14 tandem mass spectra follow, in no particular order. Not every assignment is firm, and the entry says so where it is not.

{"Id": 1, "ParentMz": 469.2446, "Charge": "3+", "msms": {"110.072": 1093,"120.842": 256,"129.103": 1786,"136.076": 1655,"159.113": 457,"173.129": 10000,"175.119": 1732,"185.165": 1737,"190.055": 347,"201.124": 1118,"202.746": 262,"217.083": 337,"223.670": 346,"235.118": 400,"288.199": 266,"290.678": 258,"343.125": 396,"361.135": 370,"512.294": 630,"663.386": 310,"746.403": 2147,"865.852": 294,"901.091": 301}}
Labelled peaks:
imm H	110.072
a2+	173.129
y1+	175.119
b2+	201.124
int. SE	217.083
int. PH	235.118
y2+	288.199
int. GSSE	361.135
y4+	512.294
y6+	746.403
Proposed peptides:
* SLGSSEVPHHSIR 90%
Taxon: Sordaria macrospora | Measured neutral mass: 1404.712 Da

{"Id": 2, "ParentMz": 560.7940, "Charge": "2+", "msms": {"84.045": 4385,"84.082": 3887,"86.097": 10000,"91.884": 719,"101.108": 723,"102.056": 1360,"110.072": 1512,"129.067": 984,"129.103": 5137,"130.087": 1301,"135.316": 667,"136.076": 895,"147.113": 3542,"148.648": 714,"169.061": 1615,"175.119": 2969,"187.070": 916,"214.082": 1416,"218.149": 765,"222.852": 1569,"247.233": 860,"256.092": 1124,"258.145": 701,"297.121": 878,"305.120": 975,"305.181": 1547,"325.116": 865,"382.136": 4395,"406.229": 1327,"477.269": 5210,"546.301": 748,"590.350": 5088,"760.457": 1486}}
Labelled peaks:
imm E-H2O	84.045
imm K-NH3	84.082
imm L/I	86.097
imm K	101.108
a1+	102.056
y1-H2O+	129.103
y1-NH3+	130.087
y1+	147.113
b2-H2O+	169.061
b2+	187.070
y2+	218.149
b3-H2O+	256.092
int. SGL	258.145
y3+	305.181
y4+	406.229
y5+	477.269
y6+	590.350
y8+	760.457
Proposed peptides:
* EGSSGLIATSAK 99%
Taxon: Sordaria macrospora | Measured neutral mass: 1119.573 Da

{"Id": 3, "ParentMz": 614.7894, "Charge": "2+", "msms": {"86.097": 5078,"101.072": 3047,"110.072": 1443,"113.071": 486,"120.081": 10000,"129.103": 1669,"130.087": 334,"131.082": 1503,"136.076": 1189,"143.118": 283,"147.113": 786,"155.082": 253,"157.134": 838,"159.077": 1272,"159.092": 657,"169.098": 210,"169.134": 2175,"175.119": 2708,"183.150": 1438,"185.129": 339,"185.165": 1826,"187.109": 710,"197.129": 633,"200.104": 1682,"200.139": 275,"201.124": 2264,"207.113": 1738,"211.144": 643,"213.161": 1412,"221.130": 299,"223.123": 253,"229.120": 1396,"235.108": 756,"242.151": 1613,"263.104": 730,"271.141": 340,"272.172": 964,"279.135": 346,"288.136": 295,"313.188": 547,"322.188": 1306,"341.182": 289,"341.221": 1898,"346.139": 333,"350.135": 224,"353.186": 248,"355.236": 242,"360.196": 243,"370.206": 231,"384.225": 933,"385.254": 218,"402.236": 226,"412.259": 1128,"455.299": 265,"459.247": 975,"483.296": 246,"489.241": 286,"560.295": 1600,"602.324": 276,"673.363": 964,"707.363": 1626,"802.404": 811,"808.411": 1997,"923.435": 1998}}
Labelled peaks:
imm H	110.072
imm F	120.081
a2+	131.082
b2+	159.077
y1+	175.119
b3-H2O+	288.136
y2+	322.188
int. SFD	350.135
y3+	459.247
y4+	560.295
y5+	707.363
y6+	808.411
y7+	923.435
Proposed peptides:
* ASFDTFTHFR 99%
Taxon: Sordaria macrospora | Measured neutral mass: 1227.564 Da

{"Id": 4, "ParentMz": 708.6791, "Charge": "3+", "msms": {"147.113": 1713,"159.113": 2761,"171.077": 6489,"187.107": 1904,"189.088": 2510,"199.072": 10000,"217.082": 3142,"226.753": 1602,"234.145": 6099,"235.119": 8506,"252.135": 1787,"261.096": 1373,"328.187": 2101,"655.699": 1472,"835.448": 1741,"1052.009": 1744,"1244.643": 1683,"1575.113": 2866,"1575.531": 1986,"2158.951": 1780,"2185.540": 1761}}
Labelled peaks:
y1+	147.113
int. SV-CO	159.113
int. SV	187.107
a2+	189.088
b2-H2O+	199.072
b2+	217.082
y2+	234.145
int. PH	235.119
y8+	835.448
y11+	1244.643
Proposed peptides:
* ESVSENPHFYVSTNLSVSK 90%
Taxon: Sordaria macrospora | Measured neutral mass: 2123.015 Da

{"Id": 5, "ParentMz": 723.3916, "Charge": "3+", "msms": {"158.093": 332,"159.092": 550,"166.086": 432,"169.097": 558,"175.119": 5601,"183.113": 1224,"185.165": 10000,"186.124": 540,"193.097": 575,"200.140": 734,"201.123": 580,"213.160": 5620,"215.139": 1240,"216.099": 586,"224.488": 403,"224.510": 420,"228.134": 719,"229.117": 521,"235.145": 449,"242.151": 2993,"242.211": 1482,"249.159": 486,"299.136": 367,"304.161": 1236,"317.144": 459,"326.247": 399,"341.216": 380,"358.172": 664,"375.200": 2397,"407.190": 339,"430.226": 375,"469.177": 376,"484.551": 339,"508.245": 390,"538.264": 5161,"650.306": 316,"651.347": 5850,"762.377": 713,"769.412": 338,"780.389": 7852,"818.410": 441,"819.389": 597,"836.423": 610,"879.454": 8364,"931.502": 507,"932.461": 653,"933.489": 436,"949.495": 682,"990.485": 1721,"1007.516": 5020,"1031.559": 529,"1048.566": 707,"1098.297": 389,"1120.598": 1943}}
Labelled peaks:
y1-NH3+	158.093
y1+	175.119
a2+	185.165
int. QV-CO	200.140
int. VE-CO	201.123
b2+	213.160
int. IT	215.139
int. TN	216.099
int. QV	228.134
int. VE	229.117
int. IQ	242.151
int. TNT-H2O	299.136
y2+	304.161
int. TNT	317.144
b3+	326.247
int. VIQ	341.216
y3-NH3+	358.172
y3+	375.200
int. SGYV	407.190
y4+	538.264
y5+	651.347
y6-H2O+	762.377
b8-NH3+	769.412
y6+	780.389
y7+	879.454
b9-H2O+	931.502
b9-NH3+	932.461
b9+	949.495
y8-NH3+	990.485
y8+	1007.516
b10+	1048.566
y9+	1120.598
Proposed peptides:
* VIITNTSGYVIQVELYAER 99%
Taxon: Sordaria macrospora | Measured neutral mass: 2167.153 Da

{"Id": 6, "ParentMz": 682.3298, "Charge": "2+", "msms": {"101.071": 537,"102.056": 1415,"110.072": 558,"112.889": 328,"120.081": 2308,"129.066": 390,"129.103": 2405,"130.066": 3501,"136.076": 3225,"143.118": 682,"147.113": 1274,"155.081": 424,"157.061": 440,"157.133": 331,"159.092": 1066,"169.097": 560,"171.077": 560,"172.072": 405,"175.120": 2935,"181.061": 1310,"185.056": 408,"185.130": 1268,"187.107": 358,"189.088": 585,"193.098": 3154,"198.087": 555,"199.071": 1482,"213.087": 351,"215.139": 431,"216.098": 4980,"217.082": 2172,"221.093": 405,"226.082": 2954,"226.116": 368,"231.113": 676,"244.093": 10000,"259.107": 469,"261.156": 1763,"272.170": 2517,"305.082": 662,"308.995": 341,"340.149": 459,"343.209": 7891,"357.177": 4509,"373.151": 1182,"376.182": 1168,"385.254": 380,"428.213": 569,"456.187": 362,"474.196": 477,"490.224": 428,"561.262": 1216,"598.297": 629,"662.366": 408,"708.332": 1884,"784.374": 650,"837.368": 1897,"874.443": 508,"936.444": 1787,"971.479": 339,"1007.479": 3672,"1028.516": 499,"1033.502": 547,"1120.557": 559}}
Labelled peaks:
imm E	102.056
imm F	120.081
y1-H2O+	129.103
y1+	147.113
int. IA-CO	157.133
int. IA	185.130
y2-NH3+	187.107
a2+	216.098
b2-H2O+	226.082
b2+	244.093
y3+	261.156
b3-NH3+	340.149
b3+	357.177
y4+	376.182
b4+	428.213
y5+	490.224
y6+	561.262
y7+	708.332
y8+	837.368
b8+	874.443
y9+	936.444
y10+	1007.479
y11+	1120.557
Proposed peptides:
* NEIAVEFANDGGK 99%
Taxon: Sordaria macrospora | Measured neutral mass: 1362.645 Da

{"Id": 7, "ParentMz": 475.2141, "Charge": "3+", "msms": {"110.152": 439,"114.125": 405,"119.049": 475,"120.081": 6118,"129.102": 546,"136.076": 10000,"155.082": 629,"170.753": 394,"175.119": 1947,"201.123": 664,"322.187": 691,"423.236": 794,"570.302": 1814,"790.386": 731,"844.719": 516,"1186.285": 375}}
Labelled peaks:
imm F	120.081
imm Y	136.076
int. PG	155.082
y1+	175.119
y2+	322.187
y3+	423.236
y4+	570.302
y6+	790.386
Proposed peptides:
* NDGSYPGYFTFR 90%
Taxon: Sordaria macrospora | Measured neutral mass: 1422.620 Da

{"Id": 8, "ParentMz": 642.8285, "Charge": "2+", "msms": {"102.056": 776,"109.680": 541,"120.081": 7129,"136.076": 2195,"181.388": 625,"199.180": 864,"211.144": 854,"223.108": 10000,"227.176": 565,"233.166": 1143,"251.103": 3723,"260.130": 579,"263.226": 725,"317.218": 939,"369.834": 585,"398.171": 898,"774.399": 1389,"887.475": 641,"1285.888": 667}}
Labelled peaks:
imm E	102.056
imm F	120.081
imm Y	136.076
a2+	223.108
b2+	251.103
y3+	317.218
b3+	398.171
y7+	774.399
y8+	887.475
Proposed peptides:
* SYFLNEVDGLK 90%
Taxon: Sordaria macrospora | Measured neutral mass: 1283.642 Da

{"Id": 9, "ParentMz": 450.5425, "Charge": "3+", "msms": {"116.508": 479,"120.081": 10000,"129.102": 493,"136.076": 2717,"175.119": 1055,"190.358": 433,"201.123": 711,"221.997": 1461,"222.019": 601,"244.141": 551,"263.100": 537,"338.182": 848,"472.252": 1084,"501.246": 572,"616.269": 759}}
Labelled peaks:
imm F	120.081
imm Y	136.076
y1+	175.119
b2+	244.141
y2+	338.182
b4+	472.252
y3+	501.246
y4+	616.269
Proposed peptides:
* SRVEFDDYYR 99%
Taxon: Sordaria macrospora | Measured neutral mass: 1348.606 Da

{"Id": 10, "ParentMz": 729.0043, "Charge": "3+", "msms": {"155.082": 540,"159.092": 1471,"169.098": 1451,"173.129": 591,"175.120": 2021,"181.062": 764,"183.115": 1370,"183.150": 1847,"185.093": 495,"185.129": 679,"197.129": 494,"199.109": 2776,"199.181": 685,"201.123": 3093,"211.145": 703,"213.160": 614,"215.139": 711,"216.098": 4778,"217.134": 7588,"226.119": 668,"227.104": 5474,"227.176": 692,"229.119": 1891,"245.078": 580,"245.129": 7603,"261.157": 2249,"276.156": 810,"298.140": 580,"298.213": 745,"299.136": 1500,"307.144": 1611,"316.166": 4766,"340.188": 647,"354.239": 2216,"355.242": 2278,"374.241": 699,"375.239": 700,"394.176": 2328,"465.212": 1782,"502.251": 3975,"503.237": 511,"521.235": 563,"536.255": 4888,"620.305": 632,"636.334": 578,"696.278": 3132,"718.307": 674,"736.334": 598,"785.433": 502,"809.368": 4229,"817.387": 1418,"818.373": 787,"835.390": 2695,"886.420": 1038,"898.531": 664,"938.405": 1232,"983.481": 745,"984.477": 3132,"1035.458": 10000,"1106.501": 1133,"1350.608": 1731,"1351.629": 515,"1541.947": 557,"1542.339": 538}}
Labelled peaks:
b2+	216.098
int. APE	298.140
b3-H2O+	299.136
y2+	307.144
int. PFA	316.166
int. PEL	340.188
y3+	394.176
y4+	465.212
b5+	521.235
y5+	536.255
y6+	696.278
b7-H2O+	718.307
b7+	736.334
y7+	809.368
b8-H2O+	817.387
b8-NH3+	818.373
b8+	835.390
y8+	938.405
y9+	1035.458
y10+	1106.501
y12+	1350.608
Proposed peptides:
* SQTFGTNVPFAPELC(+57.02)AASC(+57.02)K 99%
Taxon: Sordaria macrospora | Measured neutral mass: 2183.991 Da

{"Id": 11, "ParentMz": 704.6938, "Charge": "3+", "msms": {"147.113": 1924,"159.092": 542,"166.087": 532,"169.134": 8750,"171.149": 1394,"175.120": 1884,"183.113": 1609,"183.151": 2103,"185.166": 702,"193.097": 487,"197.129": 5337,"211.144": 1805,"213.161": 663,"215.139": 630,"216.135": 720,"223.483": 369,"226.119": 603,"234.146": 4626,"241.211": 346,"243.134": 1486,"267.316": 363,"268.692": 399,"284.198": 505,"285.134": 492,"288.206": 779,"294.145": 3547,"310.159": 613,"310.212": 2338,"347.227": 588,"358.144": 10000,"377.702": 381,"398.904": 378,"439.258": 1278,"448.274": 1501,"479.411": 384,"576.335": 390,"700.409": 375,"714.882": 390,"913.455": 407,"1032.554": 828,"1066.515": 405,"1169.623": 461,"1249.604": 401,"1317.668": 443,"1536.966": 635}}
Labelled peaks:
y1+	147.113
a2+	183.113
b2-H2O+	193.097
y2-H2O+	216.135
y2+	234.146
b3-CH4SO+	294.145
int. PVI	310.212
y3+	347.227
b3+	358.144
int. PVIE	439.258
y4+	448.274
y5+	576.335
y9+	1032.554
y10+	1169.623
Proposed peptides:
* (-17.03)-QVM(+15.99)PVIEFHDDLLQTISK 90%
Taxon: Sordaria macrospora | Measured neutral mass: 2111.060 Da

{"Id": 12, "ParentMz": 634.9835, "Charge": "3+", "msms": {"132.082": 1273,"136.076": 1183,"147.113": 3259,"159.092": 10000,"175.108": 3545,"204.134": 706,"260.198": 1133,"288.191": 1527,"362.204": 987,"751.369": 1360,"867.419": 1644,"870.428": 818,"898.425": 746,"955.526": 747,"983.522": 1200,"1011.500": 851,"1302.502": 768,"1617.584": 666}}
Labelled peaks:
imm Y	136.076
y1+	147.113
imm W	159.092
y2+	204.134
y4+	362.204
b8+	751.369
y8+	867.419
Proposed peptides:
* ALGHSGVEWVDVQYGTGK 90%
Taxon: Sordaria macrospora | Measured neutral mass: 1901.929 Da

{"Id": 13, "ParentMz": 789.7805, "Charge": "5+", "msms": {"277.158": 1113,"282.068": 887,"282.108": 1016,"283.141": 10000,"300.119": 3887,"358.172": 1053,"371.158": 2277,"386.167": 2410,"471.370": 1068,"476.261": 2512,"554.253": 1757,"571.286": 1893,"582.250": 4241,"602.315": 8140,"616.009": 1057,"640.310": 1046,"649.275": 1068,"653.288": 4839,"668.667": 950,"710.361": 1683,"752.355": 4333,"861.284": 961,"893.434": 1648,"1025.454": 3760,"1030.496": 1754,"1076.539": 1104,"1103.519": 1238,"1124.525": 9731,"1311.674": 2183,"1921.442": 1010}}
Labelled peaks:
int. PSD-H2O	282.108
int. PGGA	283.141
int. PSD	300.119
a4+	358.172
int. APSD	371.158
b4+	386.167
int. PIAHG	476.261
b6-NH3+	554.253
b6+	571.286
y6+	602.315
b16++	752.355
y9+	893.434
b10+	1025.454
y10+	1030.496
y21-NH3++	1076.539
b11+	1124.525
y13+	1311.674
Proposed peptides:
* AGQEGKPNDQVPGGAPSDAVATESNQQPIAHGAYPGTAEK 60%
* something unlisted 40%
Measured neutral mass: 3943.866 Da

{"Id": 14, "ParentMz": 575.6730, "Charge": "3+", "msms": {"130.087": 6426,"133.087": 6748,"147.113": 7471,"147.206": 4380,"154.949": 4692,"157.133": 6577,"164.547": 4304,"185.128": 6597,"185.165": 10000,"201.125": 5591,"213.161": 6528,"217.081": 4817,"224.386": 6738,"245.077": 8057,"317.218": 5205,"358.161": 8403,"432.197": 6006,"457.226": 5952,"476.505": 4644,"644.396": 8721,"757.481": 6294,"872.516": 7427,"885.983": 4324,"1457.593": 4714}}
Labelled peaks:
y1-NH3+	130.087
y1+	147.113
int. AL-CO	157.133
int. AL	185.128
a2+	185.165
b2+	213.161
int. DE-CO	217.081
int. DE	245.077
y3+	317.218
int. DEL	358.161
b4+	457.226
y6+	644.396
y7+	757.481
y8+	872.516
Proposed peptides:
* LVDELVALDIDVLGIK 90%
Taxon: Sordaria macrospora | Measured neutral mass: 1723.997 Da

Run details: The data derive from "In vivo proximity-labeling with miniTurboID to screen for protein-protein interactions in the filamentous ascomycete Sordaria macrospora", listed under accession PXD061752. Source organism: Sordaria macrospora. Peptides were produced with trypsin as the protease. What were the spectra measured on? Q Exactive HF. These are deconvoluted peaks, so an ion of higher charge, the precursor included, can appear at its 1+ m/z.